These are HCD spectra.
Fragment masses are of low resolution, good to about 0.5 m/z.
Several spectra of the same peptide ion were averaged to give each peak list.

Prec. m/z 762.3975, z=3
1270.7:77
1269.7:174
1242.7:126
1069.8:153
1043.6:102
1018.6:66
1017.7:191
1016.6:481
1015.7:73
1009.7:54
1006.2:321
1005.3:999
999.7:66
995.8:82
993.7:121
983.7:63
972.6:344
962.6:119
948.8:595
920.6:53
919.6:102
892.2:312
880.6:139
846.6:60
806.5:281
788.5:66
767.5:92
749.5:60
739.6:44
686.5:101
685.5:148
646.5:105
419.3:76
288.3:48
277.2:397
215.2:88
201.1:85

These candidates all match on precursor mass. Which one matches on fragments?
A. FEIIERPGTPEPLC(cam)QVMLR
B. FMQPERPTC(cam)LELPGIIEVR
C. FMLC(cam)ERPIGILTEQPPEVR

Pick A, FEIIERPGTPEPLC(cam)QVMLR.

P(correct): 99%
Peak identities: 277.2 b2 | 288.3 y2 | 419.3 y3 | 646.5 y5 | 749.5 y13^2 | 788.5 b6 | 806.5 y6 | 892.2 y15^2 | 919.6 y7 | 920.6 y7 13C | 948.8 y16^2 | 1005.3 y17^2 | 1015.7 a9 | 1016.6 y8 | 1017.7 y8 13C | 1043.6 b9 | 1069.8 y18^2 | 1242.7 y10 | 1269.7 b11 | 1270.7 b11 13C